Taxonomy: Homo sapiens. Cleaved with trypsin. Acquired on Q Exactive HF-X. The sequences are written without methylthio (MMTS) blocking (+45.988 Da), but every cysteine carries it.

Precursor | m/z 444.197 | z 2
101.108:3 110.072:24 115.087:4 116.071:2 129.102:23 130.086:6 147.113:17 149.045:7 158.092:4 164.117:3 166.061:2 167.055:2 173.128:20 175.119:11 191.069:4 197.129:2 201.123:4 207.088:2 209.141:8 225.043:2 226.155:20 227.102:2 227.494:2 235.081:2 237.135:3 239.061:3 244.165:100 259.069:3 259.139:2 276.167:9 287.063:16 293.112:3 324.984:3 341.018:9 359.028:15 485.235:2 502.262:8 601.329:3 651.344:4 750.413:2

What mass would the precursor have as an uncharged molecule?
That works out to 886.379 Da: (m/z − 1.00728) × 2.

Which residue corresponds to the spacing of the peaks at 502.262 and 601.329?
Gap: 99.067 | Match: valine (V) | Residue mass: 99.068

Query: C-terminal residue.
R, that is, arginine.

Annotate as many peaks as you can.
110.07 = imm(H) | 158.09 = y1-NH3+ | 175.12 = y1+ | 259.07 = a2+ | 259.14 = y2-NH3+ | 276.17 = y2+ | 287.06 = b2+ | 485.24 = y4-NH3+ | 502.26 = y4+ | 601.33 = y5+

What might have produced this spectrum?
1. CHVPETR	95%

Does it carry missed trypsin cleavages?
Missed cleavages: none.

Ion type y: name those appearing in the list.
y1, y2, y4 and y5.

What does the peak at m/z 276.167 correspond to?
The signal at m/z 276.167 corresponds to y2+, namely the last 2 residues (TR), charge 1+.

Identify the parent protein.
Thimet oligopeptidase (THOP1, P52888), residues 231 to 237.